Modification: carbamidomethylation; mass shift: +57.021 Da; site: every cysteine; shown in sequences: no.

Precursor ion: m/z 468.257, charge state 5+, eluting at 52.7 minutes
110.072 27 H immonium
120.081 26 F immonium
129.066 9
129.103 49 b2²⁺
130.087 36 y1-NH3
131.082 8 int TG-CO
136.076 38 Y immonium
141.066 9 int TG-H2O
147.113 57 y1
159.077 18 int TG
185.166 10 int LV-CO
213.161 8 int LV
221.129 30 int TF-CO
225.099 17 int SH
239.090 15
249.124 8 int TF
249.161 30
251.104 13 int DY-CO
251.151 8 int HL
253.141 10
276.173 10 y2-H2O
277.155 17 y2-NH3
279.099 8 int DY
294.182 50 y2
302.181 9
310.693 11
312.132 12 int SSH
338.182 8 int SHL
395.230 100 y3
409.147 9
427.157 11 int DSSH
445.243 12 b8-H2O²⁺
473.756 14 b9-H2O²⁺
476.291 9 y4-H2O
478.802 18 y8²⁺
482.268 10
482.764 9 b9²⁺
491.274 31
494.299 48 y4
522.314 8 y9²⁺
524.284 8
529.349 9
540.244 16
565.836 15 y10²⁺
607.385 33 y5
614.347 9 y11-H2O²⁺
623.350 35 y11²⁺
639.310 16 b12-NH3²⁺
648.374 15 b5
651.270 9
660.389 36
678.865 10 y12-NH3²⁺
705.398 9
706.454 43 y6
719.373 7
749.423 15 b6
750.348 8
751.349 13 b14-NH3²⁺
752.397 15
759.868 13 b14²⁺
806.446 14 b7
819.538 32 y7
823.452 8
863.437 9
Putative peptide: KKDYLTGTGQDSSHLVLVTFK, 99%
Theoretical neutral mass: 2336.2376 Da | Intensity explained: 78% | Cleavages seen: 16 of 20 | Protein's organism: Homo sapiens | Order not fixed by the main ion series: D3-L5, T8-G9

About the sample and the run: Biological source: Homo sapiens. Proteins were digested with trypsin. Frag. method: HCD.